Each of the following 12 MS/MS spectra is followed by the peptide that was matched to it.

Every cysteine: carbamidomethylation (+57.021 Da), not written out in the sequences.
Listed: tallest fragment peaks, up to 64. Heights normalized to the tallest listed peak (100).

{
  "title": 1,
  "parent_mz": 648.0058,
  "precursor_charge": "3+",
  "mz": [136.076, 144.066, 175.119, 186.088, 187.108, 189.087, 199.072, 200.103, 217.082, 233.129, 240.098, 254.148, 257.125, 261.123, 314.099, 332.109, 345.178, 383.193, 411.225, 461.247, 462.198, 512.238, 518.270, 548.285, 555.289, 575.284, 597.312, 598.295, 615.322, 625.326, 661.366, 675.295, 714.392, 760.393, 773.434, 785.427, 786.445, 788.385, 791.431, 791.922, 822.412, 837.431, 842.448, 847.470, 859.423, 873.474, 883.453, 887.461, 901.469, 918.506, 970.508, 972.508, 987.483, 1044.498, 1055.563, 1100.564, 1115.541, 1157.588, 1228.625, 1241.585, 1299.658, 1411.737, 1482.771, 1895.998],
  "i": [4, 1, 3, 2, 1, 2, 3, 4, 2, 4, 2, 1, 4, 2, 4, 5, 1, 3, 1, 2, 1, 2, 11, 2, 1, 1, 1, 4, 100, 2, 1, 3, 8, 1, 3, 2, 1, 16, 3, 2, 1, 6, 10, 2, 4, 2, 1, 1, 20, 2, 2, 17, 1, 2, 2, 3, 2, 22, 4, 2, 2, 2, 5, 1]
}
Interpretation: LPGVEEYIAQGAVPGGTQR - 0.99
Intensity explained: 75%
Bond coverage: 11 of 18
Order not shown by the fragments: L1-E6, G16-Q18
Fragment assignments: 175.119 -> y(1), 461.247 -> y(4), 518.270 -> y(5), 615.322 -> y(6), 714.392 -> y(7), 785.427 -> y(8), 842.448 -> y(9), 970.508 -> y(10), 625.326 -> b(6), 788.385 -> b(7), 901.469 -> b(8), 972.508 -> b(9), 1100.564 -> b(10), 1157.588 -> b(11), 1228.625 -> b(12), 597.312 -> y(6)-H2O, 598.295 -> y(6)-NH3, 883.453 -> b(8)-H2O, 760.393 -> a(7), 873.474 -> a(8), 186.088 -> int QG, 200.103 -> int AQ, 254.148 -> int PGV, 257.125 -> int AQG, 383.193 -> int PGVE, 512.238 -> int PGVEE, 136.076 -> Imm-Y

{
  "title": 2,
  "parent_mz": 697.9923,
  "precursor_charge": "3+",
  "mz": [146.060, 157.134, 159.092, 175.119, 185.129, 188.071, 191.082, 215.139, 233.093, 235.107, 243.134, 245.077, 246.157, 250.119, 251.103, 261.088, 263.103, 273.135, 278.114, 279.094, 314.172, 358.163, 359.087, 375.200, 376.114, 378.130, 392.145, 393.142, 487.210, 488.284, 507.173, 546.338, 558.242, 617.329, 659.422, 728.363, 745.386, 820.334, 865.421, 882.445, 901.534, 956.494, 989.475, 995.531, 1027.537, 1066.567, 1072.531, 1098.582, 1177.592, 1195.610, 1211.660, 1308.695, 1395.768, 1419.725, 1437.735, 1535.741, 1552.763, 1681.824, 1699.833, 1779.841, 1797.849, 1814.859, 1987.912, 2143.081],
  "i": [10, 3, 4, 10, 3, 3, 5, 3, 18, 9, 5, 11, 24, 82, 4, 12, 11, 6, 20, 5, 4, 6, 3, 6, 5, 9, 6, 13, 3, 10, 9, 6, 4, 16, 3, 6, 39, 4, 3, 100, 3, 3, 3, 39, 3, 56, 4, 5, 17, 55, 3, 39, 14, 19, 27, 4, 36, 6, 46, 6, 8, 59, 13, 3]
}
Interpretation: NYDFDELEALHQELEAR - 0.99
Intensity explained: 86%
Bond coverage: 16 of 16
Order not shown by the fragments: none
Fragment assignments: 175.119 -> y(1), 246.157 -> y(2), 375.200 -> y(3), 488.284 -> y(4), 617.329 -> y(5), 745.386 -> y(6), 882.445 -> y(7), 995.531 -> y(8), 1066.567 -> y(9), 1195.610 -> y(10), 1308.695 -> y(11), 1437.735 -> y(12), 1552.763 -> y(13), 1699.833 -> y(14), 1814.859 -> y(15), 989.475 -> y(16)^2, 278.114 -> b(2), 393.142 -> b(3), 728.363 -> y(6)-NH3, 865.421 -> y(7)-NH3, 1177.592 -> y(10)-H2O, 1419.725 -> y(12)-H2O, 1535.741 -> y(13)-NH3, 1681.824 -> y(14)-H2O, 1797.849 -> y(15)-NH3, 261.088 -> b(2)-NH3, 376.114 -> b(3)-NH3, 250.119 -> a(2), 157.134 -> int AL-CO, 185.129 -> int AL, 215.139 -> int EL-CO, 235.107 -> int DF-CO, 243.134 -> int EL, 245.077 -> int DE, 263.103 -> int DF, 314.172 -> int LEA, 358.163 -> int DEL, 378.130 -> int DFD, 392.145 -> int FDE, 507.173 -> int DFDE

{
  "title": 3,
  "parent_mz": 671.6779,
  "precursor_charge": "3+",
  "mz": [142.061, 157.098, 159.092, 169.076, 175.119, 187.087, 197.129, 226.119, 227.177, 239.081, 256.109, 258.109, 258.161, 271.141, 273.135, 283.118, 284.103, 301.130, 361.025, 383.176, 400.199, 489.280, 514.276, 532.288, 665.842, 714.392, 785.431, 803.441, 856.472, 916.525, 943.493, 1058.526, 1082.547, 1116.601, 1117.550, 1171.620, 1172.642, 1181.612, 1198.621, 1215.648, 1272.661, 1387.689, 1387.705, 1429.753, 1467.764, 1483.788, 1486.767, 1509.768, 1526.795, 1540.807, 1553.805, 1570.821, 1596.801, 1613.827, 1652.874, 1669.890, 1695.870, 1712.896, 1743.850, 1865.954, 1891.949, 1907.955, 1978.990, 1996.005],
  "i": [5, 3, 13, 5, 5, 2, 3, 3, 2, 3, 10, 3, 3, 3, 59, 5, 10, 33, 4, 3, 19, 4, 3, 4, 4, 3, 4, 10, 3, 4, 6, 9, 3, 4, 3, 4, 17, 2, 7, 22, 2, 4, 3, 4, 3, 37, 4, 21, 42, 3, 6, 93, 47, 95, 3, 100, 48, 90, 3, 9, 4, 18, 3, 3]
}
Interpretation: GVLGAEVDTLDSAASLTHTR - 0.90
Intensity explained: 6%
Bond coverage: 13 of 19
Order not shown by the fragments: G1-V2, G4-E6, S15-L16, T17-T19
Fragment assignments: 175.119 -> y(1), 514.276 -> y(4), 714.392 -> y(6), 785.431 -> y(7), 856.472 -> y(8), 943.493 -> y(9), 1058.526 -> y(10), 1171.620 -> y(11), 1272.661 -> y(12), 1387.689 -> y(13), 1486.767 -> y(14), 1743.850 -> y(17), 157.098 -> b(2), 258.161 -> y(2)-H2O

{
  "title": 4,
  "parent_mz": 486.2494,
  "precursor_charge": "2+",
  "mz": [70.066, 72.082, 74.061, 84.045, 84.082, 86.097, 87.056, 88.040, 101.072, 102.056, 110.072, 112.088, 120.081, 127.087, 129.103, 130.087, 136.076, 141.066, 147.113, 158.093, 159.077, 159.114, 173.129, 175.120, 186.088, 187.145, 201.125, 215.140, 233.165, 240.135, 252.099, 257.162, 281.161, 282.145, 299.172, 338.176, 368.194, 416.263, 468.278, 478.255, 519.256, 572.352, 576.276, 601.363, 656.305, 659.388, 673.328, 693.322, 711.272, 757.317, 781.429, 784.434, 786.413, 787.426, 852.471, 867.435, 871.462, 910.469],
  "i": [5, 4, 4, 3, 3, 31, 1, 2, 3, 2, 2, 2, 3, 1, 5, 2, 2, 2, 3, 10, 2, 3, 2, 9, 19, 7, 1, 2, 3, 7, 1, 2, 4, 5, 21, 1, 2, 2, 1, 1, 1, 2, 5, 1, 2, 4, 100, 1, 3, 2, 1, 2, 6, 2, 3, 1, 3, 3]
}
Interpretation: NALPGSAGER - 0.99
Intensity explained: 70%
Bond coverage: 5 of 9
Order not shown by the fragments: N1-A2, S6-E9
Fragment assignments: 175.120 -> y(1), 519.256 -> y(5), 576.276 -> y(6), 673.328 -> y(7), 786.413 -> y(8), 186.088 -> b(2), 299.172 -> b(3), 656.305 -> y(7)-NH3, 281.161 -> b(3)-H2O, 282.145 -> b(3)-NH3, 87.056 -> a(1), 158.093 -> a(2), 141.066 -> int SA-H2O, 159.077 -> int SA, 70.066 -> Imm-P, 84.045 -> Imm-E-H2O, 86.097 -> Imm-L/I, 102.056 -> Imm-E, 112.088 -> Imm-R-NH3

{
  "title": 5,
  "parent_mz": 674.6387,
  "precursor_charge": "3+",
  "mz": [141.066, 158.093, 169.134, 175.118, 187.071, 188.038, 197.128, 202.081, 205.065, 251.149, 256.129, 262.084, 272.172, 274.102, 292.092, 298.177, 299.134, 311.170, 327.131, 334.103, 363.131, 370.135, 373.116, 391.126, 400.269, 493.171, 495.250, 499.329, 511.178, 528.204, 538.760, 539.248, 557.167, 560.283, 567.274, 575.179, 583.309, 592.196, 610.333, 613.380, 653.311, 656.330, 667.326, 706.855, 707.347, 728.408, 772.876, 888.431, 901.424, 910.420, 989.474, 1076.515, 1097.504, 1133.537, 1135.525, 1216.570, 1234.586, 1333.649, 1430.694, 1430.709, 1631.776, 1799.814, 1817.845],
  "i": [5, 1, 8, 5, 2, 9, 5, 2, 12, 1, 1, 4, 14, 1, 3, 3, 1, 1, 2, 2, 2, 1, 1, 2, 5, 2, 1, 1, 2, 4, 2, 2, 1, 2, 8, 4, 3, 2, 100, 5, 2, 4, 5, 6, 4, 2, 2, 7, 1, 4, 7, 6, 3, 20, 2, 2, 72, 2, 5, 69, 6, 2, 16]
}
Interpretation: GM[+15.9949]GESNPVTGSTCDNVKPR - 0.99
Intensity explained: 69%
Bond coverage: 17 of 18
Order not shown by the fragments: G1-M2
Fragment assignments: 175.118 -> y(1), 272.172 -> y(2), 400.269 -> y(3), 499.329 -> y(4), 613.380 -> y(5), 728.408 -> y(6), 888.431 -> y(7), 989.474 -> y(8), 495.250 -> y(8)^2, 1076.515 -> y(9), 538.760 -> y(9)^2, 1133.537 -> y(10), 567.274 -> y(10)^2, 1234.586 -> y(11), 1333.649 -> y(12), 667.326 -> y(12)^2, 1430.709 -> y(13), 772.876 -> y(14)^2, 1631.776 -> y(15), 1817.845 -> y(17), 205.065 -> b(2), 262.084 -> b(3), 391.126 -> b(4), 592.196 -> b(6), 158.093 -> y(1)-NH3, 1216.570 -> y(11)-H2O, 706.855 -> y(13)-H2O^2, 707.347 -> y(13)-NH3^2, 1799.814 -> y(17)-H2O, 141.066 -> b(2)-CH4SO, 327.131 -> b(4)-CH4SO, 373.116 -> b(4)-H2O, 528.204 -> b(6)-CH4SO, 575.179 -> b(6)-NH3, 363.131 -> a(4), 169.134 -> int PV-CO, 187.071 -> int GE, 197.128 -> int PV, 202.081 -> int SN, 274.102 -> int GES, 298.177 -> int PVT, 299.134 -> int SNP, 311.170 -> int NPV

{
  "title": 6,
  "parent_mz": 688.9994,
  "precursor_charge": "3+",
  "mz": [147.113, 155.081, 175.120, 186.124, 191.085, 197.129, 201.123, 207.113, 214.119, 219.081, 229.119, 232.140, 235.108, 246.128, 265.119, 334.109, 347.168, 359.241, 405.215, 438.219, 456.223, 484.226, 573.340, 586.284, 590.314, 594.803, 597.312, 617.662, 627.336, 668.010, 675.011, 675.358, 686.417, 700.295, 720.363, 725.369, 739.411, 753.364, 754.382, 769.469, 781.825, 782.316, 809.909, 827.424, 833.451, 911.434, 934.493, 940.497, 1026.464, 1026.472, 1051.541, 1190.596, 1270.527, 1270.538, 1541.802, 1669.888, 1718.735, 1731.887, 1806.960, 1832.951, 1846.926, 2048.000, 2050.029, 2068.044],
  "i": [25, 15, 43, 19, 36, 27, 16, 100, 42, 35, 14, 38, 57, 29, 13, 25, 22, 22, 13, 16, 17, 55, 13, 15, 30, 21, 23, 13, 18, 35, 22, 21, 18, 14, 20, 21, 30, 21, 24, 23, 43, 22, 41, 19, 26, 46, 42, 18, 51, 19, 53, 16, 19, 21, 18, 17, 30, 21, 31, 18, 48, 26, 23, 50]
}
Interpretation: M[+15.9949]ADLLDTTHGYQLTENVK - 0.90
Intensity explained: 22%
Bond coverage: 8 of 17
Order not shown by the fragments: M1-A2, D6-T8, G10-L13, T14-V17
Fragment assignments: 147.113 -> y(1), 590.314 -> y(5), 1051.541 -> y(9), 594.803 -> y(10)^2, 753.364 -> y(13)^2, 809.909 -> y(14)^2, 1731.887 -> y(15), 1846.926 -> y(16), 219.081 -> b(2), 334.109 -> b(3), 586.284 -> y(10)-NH3^2, 155.081 -> b(2)-CH4SO, 191.085 -> a(2), 405.215 -> int YQL

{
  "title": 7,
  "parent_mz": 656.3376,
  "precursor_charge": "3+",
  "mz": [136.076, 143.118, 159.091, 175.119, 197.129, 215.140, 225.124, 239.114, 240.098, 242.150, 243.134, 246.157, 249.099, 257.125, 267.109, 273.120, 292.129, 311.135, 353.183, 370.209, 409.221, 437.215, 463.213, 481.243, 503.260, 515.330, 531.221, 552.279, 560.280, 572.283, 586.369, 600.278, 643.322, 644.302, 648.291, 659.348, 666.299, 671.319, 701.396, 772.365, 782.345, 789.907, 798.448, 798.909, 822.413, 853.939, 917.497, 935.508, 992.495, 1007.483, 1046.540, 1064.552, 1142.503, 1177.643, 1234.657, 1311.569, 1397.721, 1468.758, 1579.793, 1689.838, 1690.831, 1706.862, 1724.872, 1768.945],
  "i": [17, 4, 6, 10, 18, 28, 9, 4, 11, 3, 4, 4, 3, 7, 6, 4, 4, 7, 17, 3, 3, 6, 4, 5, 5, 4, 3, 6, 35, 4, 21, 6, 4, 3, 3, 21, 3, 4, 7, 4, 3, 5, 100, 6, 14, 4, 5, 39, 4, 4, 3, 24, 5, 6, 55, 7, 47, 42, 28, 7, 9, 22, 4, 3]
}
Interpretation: EIQQAYGIEHPDAGVALR - 0.99
Intensity explained: 73%
Bond coverage: 13 of 17
Order not shown by the fragments: E1-I2, G14-L17
Fragment assignments: 175.119 -> y(1), 515.330 -> y(5), 586.369 -> y(6), 701.396 -> y(7), 798.448 -> y(8), 935.508 -> y(9), 1064.552 -> y(10), 1177.643 -> y(11), 1234.657 -> y(12), 1397.721 -> y(13), 1468.758 -> y(14), 798.909 -> y(15)^2, 1724.872 -> y(16), 243.134 -> b(2), 917.497 -> y(9)-H2O, 1046.540 -> y(10)-H2O, 1579.793 -> y(15)-NH3, 789.907 -> y(15)-H2O^2, 1706.862 -> y(16)-H2O, 853.939 -> y(16)-H2O^2, 225.124 -> b(2)-H2O, 353.183 -> b(3)-H2O, 481.243 -> b(4)-H2O, 552.279 -> b(5)-H2O, 772.365 -> b(7)-H2O, 215.140 -> a(2), 239.114 -> int EH-CO, 242.150 -> int IQ, 249.099 -> int EH-H2O, 257.125 -> int QQ, 267.109 -> int EH, 292.129 -> int AYG, 370.209 -> int IQQ, 437.215 -> int GIEH, 136.076 -> Imm-Y

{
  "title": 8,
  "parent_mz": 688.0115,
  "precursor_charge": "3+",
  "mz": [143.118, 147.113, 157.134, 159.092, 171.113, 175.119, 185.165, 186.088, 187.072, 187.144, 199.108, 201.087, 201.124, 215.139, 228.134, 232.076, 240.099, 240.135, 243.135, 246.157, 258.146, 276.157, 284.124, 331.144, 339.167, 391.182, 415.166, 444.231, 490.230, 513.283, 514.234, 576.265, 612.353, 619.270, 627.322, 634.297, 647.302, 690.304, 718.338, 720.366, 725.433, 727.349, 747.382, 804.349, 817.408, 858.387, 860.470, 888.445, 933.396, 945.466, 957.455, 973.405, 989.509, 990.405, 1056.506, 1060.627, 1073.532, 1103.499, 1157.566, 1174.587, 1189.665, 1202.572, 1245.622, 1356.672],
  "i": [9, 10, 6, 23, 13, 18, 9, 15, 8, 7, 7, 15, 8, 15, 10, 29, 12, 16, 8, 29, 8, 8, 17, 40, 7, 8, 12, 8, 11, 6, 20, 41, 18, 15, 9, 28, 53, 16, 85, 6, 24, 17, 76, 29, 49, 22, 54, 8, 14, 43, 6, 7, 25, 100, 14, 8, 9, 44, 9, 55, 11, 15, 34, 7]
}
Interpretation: DRFSQLLEQGAVAAGQDEK - 0.99
Intensity explained: 51%
Bond coverage: 13 of 18
Order not shown by the fragments: D1-Q5, G15-Q16
Fragment assignments: 147.113 -> y(1), 276.157 -> y(2), 391.182 -> y(3), 576.265 -> y(5), 647.302 -> y(6), 718.338 -> y(7), 817.408 -> y(8), 888.445 -> y(9), 945.466 -> y(10), 1073.532 -> y(11), 1202.572 -> y(12), 634.297 -> b(5), 747.382 -> b(6), 860.470 -> b(7), 989.509 -> b(8), 1174.587 -> b(10), 1245.622 -> b(11), 258.146 -> y(2)-H2O, 1056.506 -> y(11)-NH3, 1157.566 -> b(10)-NH3, 143.118 -> int AV-CO, 171.113 -> int AV, 186.088 -> int QG, 215.139 -> int LE-CO, 228.134 -> int GAV, 243.135 -> int LE

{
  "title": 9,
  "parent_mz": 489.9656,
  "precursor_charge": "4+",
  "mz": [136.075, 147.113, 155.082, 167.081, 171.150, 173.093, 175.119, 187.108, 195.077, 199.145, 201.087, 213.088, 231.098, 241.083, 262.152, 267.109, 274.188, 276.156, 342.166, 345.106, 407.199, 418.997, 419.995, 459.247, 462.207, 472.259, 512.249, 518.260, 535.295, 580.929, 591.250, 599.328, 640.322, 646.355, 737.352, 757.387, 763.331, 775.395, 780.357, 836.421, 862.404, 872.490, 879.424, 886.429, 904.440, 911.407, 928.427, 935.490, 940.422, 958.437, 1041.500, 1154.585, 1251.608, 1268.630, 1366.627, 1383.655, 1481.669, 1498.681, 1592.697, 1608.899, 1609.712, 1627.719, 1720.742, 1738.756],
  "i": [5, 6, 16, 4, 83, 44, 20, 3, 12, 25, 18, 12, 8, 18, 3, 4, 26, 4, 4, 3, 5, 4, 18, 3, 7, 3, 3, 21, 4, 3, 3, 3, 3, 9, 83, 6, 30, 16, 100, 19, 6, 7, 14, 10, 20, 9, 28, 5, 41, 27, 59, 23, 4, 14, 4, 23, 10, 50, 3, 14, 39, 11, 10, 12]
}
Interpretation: AEEEDDNLHEEKDEVR - 0.99
Intensity explained: 40%
Bond coverage: 13 of 15
Order not shown by the fragments: A1-E2, D13-E14
Fragment assignments: 175.119 -> y(1), 274.188 -> y(2), 518.260 -> y(4), 646.355 -> y(5), 775.395 -> y(6), 904.440 -> y(7), 1041.500 -> y(8), 1154.585 -> y(9), 1268.630 -> y(10), 1383.655 -> y(11), 1498.681 -> y(12), 1627.719 -> y(13), 201.087 -> b(2), 757.387 -> y(6)-H2O, 886.429 -> y(7)-H2O, 512.249 -> y(8)-H2O^2, 1251.608 -> y(10)-NH3, 1366.627 -> y(11)-NH3, 1609.712 -> y(13)-H2O, 1738.756 -> y(14)-H2O, 173.093 -> a(2), 267.109 -> int HE, 345.106 -> int DDN

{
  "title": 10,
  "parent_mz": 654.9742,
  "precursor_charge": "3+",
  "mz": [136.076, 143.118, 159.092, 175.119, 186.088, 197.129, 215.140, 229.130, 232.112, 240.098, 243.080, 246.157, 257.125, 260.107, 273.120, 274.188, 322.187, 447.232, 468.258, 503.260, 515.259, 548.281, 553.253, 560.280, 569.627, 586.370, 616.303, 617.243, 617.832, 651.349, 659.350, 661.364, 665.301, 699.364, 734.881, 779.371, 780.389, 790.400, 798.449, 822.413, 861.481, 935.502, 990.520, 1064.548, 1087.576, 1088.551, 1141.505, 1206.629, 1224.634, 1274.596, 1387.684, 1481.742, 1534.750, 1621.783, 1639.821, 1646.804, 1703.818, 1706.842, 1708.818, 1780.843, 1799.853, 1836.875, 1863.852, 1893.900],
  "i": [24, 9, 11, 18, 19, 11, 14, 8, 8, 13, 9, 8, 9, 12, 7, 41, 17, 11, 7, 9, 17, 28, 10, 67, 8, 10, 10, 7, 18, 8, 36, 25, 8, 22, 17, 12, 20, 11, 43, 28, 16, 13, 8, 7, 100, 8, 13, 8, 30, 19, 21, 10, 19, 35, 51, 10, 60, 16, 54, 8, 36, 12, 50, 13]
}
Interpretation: VCGM[+15.9949]QFHPESILTSGGAR - 0.99
Intensity explained: 41%
Bond coverage: 12 of 17
Order not shown by the fragments: M4-F6, S10-I11, S14-G16
Fragment assignments: 175.119 -> y(1), 246.157 -> y(2), 447.232 -> y(5), 548.281 -> y(6), 661.364 -> y(7), 861.481 -> y(9), 990.520 -> y(10), 1087.576 -> y(11), 1224.634 -> y(12), 1646.804 -> y(15), 1703.818 -> y(16), 1863.852 -> y(17), 260.107 -> b(2), 229.130 -> y(2)-NH3, 1206.629 -> y(12)-H2O, 1481.742 -> y(14)-H2O, 1639.821 -> y(16)-CH4SO, 1799.853 -> y(17)-CH4SO, 232.112 -> a(2), 186.088 -> int GGA, 273.120 -> int SGGA

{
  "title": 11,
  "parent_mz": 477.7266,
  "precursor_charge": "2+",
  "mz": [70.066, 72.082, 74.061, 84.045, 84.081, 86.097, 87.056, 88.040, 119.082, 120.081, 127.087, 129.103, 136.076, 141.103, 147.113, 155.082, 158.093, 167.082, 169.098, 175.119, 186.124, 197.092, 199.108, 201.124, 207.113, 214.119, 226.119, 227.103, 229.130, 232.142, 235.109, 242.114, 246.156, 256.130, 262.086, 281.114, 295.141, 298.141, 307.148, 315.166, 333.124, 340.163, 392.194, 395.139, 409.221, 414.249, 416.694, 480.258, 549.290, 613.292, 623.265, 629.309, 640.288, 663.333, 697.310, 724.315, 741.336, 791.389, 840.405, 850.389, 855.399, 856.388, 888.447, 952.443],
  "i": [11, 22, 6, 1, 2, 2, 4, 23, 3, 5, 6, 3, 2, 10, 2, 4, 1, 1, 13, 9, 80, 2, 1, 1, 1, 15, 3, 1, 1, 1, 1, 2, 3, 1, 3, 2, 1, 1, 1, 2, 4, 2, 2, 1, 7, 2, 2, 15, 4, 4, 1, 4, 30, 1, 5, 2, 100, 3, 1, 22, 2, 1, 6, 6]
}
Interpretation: NVTCAYAR - 0.99
Intensity explained: 66%
Bond coverage: 7 of 7
Order not shown by the fragments: none
Fragment assignments: 175.119 -> y(1), 246.156 -> y(2), 409.221 -> y(3), 480.258 -> y(4), 640.288 -> y(5), 741.336 -> y(6), 840.405 -> y(7), 214.119 -> b(2), 315.166 -> b(3), 158.093 -> y(1)-NH3, 229.130 -> y(2)-NH3, 392.194 -> y(3)-NH3, 623.265 -> y(5)-NH3, 724.315 -> y(6)-NH3, 197.092 -> b(2)-NH3, 298.141 -> b(3)-NH3, 87.056 -> a(1), 186.124 -> a(2), 201.124 -> int VT, 207.113 -> int AY-CO, 235.109 -> int AY, 262.086 -> int TC, 333.124 -> int TCA, 395.139 -> int CAY, 72.082 -> Imm-V, 74.061 -> Imm-T, 136.076 -> Imm-Y

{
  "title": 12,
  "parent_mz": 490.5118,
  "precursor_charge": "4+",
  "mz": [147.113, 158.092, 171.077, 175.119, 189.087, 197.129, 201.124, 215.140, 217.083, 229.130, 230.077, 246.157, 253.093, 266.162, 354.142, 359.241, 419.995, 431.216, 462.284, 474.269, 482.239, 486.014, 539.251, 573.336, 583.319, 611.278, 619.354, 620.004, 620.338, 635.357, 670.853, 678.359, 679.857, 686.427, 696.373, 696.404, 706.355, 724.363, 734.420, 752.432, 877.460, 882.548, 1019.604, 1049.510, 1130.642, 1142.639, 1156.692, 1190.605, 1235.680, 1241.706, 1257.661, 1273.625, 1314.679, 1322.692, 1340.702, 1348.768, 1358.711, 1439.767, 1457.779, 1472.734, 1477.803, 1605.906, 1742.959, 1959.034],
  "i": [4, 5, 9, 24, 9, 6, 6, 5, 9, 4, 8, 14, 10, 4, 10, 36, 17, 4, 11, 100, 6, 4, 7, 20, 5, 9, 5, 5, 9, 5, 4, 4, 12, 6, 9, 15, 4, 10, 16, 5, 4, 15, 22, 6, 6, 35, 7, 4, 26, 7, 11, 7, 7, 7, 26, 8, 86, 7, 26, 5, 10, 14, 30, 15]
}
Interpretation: LTPAKGWPPRMSYDAIR - 0.90
Intensity explained: 28%
Bond coverage: 5 of 16
Order not shown by the fragments: L1-T2, P3-M11, S12-Y13, A15-I16
Fragment assignments: 175.119 -> y(1), 359.241 -> y(3), 474.269 -> y(4), 724.363 -> y(6), 215.140 -> b(2), 1235.680 -> b(11), 158.092 -> y(1)-NH3, 706.355 -> y(6)-H2O, 197.129 -> b(2)-H2O, 486.014 -> precursor-H2O^4, 1959.034 -> precursor

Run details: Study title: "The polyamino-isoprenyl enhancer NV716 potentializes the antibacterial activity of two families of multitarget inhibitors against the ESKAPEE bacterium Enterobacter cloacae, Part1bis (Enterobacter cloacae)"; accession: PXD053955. The specimen is from Enterobacter cloacae. Protease used: trypsin. Tandem mass spectra were obtained on Q Exactive Plus. The software merged each recognised isotope cluster into one peak at charge 1.